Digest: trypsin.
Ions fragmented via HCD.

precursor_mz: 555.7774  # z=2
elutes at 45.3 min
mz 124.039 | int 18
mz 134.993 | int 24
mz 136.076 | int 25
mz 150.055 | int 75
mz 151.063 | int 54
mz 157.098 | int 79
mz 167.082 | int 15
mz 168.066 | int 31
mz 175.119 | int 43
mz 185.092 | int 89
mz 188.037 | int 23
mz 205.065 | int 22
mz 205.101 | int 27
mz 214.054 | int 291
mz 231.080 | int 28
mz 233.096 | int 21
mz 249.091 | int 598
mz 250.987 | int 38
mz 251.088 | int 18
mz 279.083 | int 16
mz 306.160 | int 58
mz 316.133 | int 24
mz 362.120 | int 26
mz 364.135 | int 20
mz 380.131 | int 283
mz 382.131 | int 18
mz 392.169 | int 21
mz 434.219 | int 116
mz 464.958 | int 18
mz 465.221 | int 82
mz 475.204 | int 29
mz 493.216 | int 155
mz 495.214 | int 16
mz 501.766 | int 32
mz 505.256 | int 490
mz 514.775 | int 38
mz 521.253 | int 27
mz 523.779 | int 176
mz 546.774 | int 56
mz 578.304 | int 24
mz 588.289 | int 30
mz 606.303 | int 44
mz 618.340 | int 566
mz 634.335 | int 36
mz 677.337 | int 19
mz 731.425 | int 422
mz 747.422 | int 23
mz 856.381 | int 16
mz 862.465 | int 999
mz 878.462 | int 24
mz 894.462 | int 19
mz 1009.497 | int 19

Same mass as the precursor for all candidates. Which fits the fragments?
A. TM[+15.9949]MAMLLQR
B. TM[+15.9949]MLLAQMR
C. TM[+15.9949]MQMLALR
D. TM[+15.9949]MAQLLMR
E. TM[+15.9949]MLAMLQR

B fits best.

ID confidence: 99%
Fragment matches: 175.119 = y1 +R, 306.160 = y2 +M, 434.219 = y3 +Q, 505.256 = y4 +A, 618.340 = y5 +L, 731.425 = y6 +L, 862.465 = y7 +M, 1009.497 = y8 +M[+15.9949], 249.091 = b2 +TM[+15.9949], 380.131 = b3 +M, 493.216 = b4 +L, 606.303 = b5 +L, 677.337 = b6 +A, 185.092 = b2-CH4SO, 231.080 = b2-H2O, 316.133 = b3-CH4SO, 362.120 = b3-H2O, 475.204 = b4-H2O, 588.289 = b5-H2O, 465.221 = a4, 578.304 = a5, 523.779 = precursor-CH4SO++, 546.774 = precursor-H2O++, 251.088 = internal M[+15.9949]M-CO, 279.083 = internal M[+15.9949]M, 392.169 = internal M[+15.9949]ML